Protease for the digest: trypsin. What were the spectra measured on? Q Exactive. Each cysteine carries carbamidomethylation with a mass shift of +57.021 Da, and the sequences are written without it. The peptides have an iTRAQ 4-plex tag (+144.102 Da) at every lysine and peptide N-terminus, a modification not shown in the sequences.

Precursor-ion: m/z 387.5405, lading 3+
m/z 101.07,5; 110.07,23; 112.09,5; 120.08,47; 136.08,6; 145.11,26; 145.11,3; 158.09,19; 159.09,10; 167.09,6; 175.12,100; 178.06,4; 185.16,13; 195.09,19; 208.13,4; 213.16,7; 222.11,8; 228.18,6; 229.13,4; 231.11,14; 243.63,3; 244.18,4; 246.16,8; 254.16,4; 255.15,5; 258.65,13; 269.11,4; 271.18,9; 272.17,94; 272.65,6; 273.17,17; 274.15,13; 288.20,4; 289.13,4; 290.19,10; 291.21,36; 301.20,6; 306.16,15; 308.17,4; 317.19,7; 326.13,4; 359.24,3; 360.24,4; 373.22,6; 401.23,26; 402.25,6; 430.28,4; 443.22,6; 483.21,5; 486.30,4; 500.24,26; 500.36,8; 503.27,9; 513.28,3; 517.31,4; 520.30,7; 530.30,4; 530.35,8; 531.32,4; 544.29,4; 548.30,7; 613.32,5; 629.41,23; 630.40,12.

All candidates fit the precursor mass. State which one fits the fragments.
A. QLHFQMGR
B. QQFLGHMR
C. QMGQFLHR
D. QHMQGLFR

Chosen: B (QQFLGHMR).

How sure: confident, 99%
Annotated peaks:
- y1, 175.12
- y2, 306.16
- y3, 443.22
- y3++, 222.11
- y4, 500.24
- y5, 613.32
- b1, 273.17
- b2, 401.23
- b3, 548.30
- y1-NH3, 158.09
- y2-NH3, 289.13
- y4-NH3, 483.21
- a3, 520.30
- internal GH-CO, 167.09
- internal GH, 195.09
- internal HM, 269.11
- internal LGH, 308.17
- internal GHM, 326.13
- Q immonium, 101.07
- H immonium, 110.07
- R-NH3 immonium, 112.09
- F immonium, 120.08
- cleaved tag, 145.11